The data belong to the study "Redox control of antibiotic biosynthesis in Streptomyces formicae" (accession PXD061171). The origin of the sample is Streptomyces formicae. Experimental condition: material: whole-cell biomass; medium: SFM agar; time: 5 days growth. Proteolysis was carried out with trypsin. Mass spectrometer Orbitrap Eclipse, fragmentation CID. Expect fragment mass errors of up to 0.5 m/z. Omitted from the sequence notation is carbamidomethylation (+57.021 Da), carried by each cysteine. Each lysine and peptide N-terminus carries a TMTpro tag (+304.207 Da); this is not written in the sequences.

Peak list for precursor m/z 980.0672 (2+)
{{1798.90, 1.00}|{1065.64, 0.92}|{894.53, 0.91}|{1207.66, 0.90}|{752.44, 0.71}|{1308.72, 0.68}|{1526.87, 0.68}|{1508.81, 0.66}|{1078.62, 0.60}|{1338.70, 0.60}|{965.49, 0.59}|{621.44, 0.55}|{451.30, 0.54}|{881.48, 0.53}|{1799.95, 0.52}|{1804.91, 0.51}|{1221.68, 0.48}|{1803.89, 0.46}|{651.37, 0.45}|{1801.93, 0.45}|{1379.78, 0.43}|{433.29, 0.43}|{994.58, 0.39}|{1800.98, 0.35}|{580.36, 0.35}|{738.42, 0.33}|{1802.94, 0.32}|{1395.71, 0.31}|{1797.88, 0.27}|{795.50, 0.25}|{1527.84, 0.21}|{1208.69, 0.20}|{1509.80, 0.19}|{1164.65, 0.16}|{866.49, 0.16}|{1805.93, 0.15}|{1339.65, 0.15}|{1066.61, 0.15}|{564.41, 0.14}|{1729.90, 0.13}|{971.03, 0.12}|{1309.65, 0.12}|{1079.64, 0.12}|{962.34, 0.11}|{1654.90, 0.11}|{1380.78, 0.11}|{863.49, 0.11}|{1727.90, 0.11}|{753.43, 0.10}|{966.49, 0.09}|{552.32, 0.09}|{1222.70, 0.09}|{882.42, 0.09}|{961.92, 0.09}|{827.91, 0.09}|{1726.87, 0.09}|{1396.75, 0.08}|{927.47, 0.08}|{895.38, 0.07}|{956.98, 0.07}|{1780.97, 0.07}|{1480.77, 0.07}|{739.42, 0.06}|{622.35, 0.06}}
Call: QFASGVALEMGLK [99%]
Modified residues: only the fixed ones; Mass error: +2.2 ppm; Bond coverage: 12 of 12; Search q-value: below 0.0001; From protein: Iron(III) dicitrate transport system, periplasmic iron-binding protein FecB (KY5_3421, A0A291Q9R6); Location: 227-239; Organism: Streptomyces formicae; Residues the ladder does not order: none
Interpreted peaks: b1 (433.29), y1 (451.30), a2 (552.32), y2 (564.41), b2 (580.36), y3 (621.44), y3 isotope (622.35), b3 (651.37), b4 (738.42), b4 isotope (739.42), y4 (752.44), y4 isotope (753.43), b5 (795.50), y5-H2O (863.49), a6 (866.49), y5 (881.48), y5 isotope (882.42), b6 (894.53), b6 isotope (895.38), b7 (965.49), b7 isotope (966.49), precursor-H2O++ (971.03), y6 (994.58), y7 (1065.64), y7 isotope (1066.61), b8 (1078.62), b8 isotope (1079.64), y8 (1164.65), b9 (1207.66), b9 isotope (1208.69), y9 (1221.68), y9 isotope (1222.70), y10 (1308.72), y10 isotope (1309.65), b10 (1338.70), b10 isotope (1339.65), y11 (1379.78), y11 isotope (1380.78), b11 (1395.71), b11 isotope (1396.75), a12 (1480.77), b12 (1508.81), y12 (1526.87), y12 isotope (1527.84)